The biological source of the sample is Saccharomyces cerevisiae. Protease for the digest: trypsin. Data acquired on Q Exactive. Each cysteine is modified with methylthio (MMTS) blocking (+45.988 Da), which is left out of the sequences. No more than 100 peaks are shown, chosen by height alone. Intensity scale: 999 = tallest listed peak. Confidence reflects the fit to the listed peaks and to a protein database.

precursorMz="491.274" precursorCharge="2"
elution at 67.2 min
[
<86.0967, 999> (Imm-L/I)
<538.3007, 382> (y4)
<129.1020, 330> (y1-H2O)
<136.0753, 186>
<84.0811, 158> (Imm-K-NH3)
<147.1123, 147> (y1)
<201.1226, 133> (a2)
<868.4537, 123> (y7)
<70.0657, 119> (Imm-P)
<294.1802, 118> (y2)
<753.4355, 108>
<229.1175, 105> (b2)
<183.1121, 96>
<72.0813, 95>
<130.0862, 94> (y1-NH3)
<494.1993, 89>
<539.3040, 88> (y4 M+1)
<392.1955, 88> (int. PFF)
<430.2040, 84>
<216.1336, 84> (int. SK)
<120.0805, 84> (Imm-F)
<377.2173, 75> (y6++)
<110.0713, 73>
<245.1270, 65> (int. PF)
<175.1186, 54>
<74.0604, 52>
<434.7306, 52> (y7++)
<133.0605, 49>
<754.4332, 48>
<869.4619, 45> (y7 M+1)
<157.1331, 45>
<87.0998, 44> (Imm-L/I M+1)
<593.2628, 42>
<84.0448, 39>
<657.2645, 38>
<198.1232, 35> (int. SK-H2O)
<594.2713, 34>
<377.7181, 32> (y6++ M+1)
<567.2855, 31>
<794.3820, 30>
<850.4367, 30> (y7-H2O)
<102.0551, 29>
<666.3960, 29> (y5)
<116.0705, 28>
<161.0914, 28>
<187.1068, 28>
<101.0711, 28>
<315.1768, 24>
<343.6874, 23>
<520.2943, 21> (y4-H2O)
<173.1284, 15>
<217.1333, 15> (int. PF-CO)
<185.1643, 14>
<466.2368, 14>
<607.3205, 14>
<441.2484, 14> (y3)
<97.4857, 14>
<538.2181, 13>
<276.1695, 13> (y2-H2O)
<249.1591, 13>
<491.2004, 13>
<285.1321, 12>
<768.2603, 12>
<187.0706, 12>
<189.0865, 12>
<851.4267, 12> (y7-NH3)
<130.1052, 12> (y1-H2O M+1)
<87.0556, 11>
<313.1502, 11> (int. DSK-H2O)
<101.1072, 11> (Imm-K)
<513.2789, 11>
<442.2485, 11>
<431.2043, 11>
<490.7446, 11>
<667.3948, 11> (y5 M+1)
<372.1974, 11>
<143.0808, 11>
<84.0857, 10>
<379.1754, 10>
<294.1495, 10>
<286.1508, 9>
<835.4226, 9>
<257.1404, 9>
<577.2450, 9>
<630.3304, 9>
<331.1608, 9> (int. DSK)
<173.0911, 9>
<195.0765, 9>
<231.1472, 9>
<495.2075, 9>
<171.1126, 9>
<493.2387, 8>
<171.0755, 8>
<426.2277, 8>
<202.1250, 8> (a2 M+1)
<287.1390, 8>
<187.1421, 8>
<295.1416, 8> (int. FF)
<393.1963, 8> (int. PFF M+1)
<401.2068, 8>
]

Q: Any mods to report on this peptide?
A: Negative.

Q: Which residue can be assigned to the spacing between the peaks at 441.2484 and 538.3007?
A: Subtraction gives 97.0523, which matches the residue mass of proline (P) (97.0528).

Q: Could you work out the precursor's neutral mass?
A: Subtract 1.00728 from the m/z and multiply the result by 2: 980.533 Da.

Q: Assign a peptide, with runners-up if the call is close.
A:
* LDSKPFFK (confidence 0.99)

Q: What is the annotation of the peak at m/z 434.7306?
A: What appears at m/z 434.7306 is y7++, namely the last 7 residues (DSKPFFK), charge 2+.

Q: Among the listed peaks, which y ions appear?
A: y1, y2, y3, y4, y5, y6 and y7.

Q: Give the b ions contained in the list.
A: b2.

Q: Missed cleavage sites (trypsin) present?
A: No site was missed.